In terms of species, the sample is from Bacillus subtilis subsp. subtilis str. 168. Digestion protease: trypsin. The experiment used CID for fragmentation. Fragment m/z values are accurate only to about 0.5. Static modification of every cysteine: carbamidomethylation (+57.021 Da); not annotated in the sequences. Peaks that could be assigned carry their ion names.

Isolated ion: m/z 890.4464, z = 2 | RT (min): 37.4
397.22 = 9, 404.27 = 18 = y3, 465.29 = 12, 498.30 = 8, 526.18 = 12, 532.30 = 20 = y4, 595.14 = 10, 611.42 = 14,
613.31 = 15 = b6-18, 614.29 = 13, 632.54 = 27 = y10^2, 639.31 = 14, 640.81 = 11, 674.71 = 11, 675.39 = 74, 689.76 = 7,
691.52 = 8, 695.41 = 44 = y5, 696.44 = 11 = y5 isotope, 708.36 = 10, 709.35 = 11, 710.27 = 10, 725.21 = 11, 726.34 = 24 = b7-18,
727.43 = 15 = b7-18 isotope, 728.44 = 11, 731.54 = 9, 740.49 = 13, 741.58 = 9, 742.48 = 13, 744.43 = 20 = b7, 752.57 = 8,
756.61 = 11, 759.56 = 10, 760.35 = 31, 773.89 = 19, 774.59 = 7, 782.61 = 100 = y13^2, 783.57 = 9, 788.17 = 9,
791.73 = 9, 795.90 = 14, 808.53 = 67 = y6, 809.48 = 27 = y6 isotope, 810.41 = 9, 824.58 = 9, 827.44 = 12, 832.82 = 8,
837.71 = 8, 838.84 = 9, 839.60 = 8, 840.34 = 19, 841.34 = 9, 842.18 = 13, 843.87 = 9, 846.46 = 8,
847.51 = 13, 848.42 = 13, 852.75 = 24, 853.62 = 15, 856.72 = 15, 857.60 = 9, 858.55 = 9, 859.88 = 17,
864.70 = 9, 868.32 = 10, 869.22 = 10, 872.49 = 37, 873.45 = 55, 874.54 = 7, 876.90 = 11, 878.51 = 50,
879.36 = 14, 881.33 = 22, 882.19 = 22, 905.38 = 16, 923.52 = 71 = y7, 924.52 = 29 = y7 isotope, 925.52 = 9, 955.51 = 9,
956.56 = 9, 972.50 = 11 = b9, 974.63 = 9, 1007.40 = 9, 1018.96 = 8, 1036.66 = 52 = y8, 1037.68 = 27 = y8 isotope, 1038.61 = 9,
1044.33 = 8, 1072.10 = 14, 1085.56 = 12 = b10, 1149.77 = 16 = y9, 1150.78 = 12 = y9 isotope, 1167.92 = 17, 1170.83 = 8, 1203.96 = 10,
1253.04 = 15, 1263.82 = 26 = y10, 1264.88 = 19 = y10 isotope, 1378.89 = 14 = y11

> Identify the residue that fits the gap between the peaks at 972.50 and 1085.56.
Delta = 113.06; match: leucine or isoleucine (L/I) (residue mass 113.08).

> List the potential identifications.
TDNADNLIDLYKQTR (prob. 99%)

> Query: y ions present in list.
y3, y4, y5, y6, y7, y8, y9, y10, y11 and y13.

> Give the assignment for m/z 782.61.
At m/z 782.61 the ion is y13^2, which denotes the last 13 residues (NADNLIDLYKQTR), charge 2+.

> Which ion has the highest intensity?
m/z 782.61 is labelled y13^2, which refers to the last 13 residues (NADNLIDLYKQTR), charge 2+.

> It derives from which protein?
Glutamyl-tRNA(Gln) amidotransferase subunit A (gatA, O06491), residues 333 to 347.